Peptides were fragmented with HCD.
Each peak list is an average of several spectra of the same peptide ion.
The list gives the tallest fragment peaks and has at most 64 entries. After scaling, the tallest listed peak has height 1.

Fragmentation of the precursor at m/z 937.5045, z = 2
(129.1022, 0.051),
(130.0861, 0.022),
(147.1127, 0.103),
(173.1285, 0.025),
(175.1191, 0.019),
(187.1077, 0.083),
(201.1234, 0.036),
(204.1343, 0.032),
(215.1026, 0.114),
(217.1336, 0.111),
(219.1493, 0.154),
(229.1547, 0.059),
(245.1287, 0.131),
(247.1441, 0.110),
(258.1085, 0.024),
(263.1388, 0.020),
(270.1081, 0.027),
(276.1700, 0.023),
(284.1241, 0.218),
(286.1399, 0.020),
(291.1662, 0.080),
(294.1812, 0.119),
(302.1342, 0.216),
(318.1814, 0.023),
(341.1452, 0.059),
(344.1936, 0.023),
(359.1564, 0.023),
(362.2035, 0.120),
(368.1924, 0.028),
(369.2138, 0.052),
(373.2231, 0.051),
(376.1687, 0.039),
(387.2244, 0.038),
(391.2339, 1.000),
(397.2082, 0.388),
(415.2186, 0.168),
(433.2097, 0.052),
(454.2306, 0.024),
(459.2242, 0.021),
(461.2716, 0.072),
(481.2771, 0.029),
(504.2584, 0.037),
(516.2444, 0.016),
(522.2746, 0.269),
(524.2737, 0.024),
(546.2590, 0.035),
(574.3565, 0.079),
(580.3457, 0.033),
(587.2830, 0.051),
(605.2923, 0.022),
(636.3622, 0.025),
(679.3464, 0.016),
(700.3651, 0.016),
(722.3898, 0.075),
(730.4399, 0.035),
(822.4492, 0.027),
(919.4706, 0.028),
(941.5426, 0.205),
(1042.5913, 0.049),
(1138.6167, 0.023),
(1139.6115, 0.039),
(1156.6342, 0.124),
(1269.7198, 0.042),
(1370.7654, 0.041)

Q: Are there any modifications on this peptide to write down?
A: No, none.

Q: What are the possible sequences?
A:
* FVADATINTPNGVLVASGK: 0.99

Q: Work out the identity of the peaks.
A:
147.1127  y1
204.1343  y2
291.1662  y3
362.2035  y4
461.2716  y5
574.3565  y6
730.4399  y8
941.5426  y10
1042.5913  y11
1156.6342  y12
1269.7198  y13
1370.7654  y14
247.1441  b2
318.1814  b3
433.2097  b4
605.2923  b6
129.1022  y1-H2O
130.0861  y1-NH3
187.1077  y2-NH3
344.1936  y4-H2O
1138.6167  y12-H2O
1139.6115  y12-NH3
587.2830  b6-H2O
700.3651  b7-H2O
219.1493  a2
258.1085  internal ADA
286.1399  internal VAD
359.1564  internal ADAT
368.1924  internal PNGV
481.2771  internal PNGVL
580.3457  internal PNGVLV

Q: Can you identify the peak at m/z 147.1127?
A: The peak at m/z 147.1127 is the ion y1, which here means the last residue (K), charge 1+.